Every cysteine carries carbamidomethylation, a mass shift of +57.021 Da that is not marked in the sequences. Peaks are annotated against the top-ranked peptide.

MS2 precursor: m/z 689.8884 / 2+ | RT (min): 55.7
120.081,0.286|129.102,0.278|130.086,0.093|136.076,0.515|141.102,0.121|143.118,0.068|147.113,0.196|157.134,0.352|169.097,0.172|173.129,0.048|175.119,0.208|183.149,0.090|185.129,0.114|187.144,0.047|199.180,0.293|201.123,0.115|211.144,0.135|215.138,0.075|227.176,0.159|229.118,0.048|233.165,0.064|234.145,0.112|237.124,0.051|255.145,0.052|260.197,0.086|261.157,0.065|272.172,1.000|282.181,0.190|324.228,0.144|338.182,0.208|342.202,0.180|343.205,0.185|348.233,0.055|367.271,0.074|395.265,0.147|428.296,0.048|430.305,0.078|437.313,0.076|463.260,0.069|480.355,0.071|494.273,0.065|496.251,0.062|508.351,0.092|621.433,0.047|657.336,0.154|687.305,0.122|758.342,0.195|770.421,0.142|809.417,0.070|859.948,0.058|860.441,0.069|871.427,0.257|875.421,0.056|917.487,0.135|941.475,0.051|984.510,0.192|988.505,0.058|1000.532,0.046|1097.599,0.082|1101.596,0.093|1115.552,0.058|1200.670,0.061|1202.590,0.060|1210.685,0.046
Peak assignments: 141.102 -> a2, 169.097 -> b2, 175.119 -> y1, 255.145 -> y2-NH3, 272.172 -> y2, 282.181 -> b3, 324.228 -> int PLL, 367.271 -> a4, 395.265 -> b4, 437.313 -> int PLLL, 480.355 -> a5, 508.351 -> b5, 621.433 -> b6, 687.305 -> y6, 758.342 -> y7, 871.427 -> y8, 984.510 -> y9, 1097.599 -> y10, 1210.685 -> y11
Matches:
  APLLLLAGENDPR, probability 99%
Mods: none
Formula: C61H103N17O19
Theoretical neutral mass: 1377.7616 Da
Precursor mass error: +0.5 ppm
Intensity explained: 38%
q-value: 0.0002
Neutral mass: 1377.762 Da

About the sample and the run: Sample details: organism: Metallosphaera javensis; material: whole cells; treatment: none (host monoculture). Enzyme used for proteolysis: trypsin. The measurements used Orbitrap Exploris 480 as the mass spectrometer and HCD for fragmentation.